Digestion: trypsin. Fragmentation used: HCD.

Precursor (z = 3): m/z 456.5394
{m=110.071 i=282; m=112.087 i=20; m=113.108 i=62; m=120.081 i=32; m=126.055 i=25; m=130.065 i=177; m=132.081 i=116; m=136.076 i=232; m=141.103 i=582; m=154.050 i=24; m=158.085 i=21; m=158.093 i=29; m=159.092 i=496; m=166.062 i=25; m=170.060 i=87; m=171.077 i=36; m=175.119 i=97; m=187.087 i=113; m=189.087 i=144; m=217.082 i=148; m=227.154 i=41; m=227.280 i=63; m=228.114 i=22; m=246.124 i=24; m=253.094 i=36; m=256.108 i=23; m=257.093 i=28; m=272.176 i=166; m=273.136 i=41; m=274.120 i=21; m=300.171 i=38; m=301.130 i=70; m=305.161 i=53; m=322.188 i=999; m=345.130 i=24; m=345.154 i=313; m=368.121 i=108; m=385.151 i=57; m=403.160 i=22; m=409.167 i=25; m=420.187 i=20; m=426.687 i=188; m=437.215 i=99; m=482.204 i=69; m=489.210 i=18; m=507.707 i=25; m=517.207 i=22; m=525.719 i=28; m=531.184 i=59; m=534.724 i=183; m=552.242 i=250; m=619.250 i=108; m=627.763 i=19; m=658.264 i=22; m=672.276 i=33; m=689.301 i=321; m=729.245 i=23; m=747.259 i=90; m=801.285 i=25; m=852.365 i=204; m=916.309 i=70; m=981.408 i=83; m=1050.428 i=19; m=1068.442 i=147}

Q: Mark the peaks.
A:
175.119  y1
322.188  y2
437.215  y3
552.242  y4
689.301  y5
345.154  y5²⁺
852.365  y6
426.687  y6²⁺
981.408  y7
1068.442  y8
534.724  y8²⁺
627.763  y9²⁺
300.171  b2
158.093  y1-NH3
305.161  y2-NH3
420.187  y3-NH3
672.276  y5-NH3
482.204  y7-H2O²⁺
1050.428  y8-H2O
525.719  y8-H2O²⁺
619.250  y9-NH3²⁺
272.176  a2
189.087  internal SE-CO
217.082  internal SE
246.124  internal WS-CO
253.094  internal HD
256.108  internal WS-H2O
273.136  internal YH-CO
274.120  internal WS
301.130  internal YH
368.121  internal HDD
385.151  internal WSE-H2O
403.160  internal WSE
517.207  internal SEYH
531.184  internal YHDD
110.071  Imm-H
112.087  Imm-R-NH3
120.081  Imm-F
136.076  Imm-Y
159.092  Imm-W

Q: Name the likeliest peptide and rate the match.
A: LWSEYHDDFR
Probability: 0.99
Next best: none found

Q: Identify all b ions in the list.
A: b2.

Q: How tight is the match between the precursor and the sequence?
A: The deviation from the calculated m/z of 456.5387 is +1.6 ppm.

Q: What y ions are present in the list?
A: y1, y2, y3, y4, y5, y6, y7, y8 and y9.

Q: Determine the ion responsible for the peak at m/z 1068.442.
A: It is y8 at m/z 1068.442: the last 8 residues (SEYHDDFR), charge 1+.